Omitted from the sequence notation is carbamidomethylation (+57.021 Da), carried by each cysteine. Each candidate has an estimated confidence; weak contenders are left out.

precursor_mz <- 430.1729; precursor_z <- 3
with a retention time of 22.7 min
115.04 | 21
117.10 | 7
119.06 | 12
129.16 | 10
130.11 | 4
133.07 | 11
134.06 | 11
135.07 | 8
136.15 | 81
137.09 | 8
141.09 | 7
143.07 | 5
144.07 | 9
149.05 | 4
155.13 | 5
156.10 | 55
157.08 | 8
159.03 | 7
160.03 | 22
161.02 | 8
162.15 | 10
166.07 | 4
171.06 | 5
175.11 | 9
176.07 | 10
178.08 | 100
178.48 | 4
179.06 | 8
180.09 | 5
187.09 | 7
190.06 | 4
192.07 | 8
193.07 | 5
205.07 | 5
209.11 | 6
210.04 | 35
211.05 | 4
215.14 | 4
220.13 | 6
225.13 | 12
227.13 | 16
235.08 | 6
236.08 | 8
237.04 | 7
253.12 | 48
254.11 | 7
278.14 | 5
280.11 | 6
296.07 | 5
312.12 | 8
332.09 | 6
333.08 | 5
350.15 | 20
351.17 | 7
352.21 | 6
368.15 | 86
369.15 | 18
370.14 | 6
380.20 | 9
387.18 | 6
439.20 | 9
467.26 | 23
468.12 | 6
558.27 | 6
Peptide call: DHDVYTGNCAH
P(correct): 99%
Modified residues: only the fixed ones
Formula: C52H73N17O20S
Calculated mass: 1287.4938 Da
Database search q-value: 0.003
Residues the ladder does not order: D1-H2, Y5-T6, G7-N8
Fragment ions:
  368.15 b3
  136.15 imm Y
  156.10 y1
  253.12 b2
  467.26 b4
  350.15 b3-H2O
  227.13 y2
  225.13 a2
  439.20 a4
  351.17 b3-H2O 13C
  558.27 y5
  468.12 b4 13C
  387.18 y3
  209.11 y2-H2O
  235.08 b2-H2O

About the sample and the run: enzyme=trypsin. Fragment ions were generated by HCD. Fragments were measured at unit resolution, so match them within 0.5 m/z.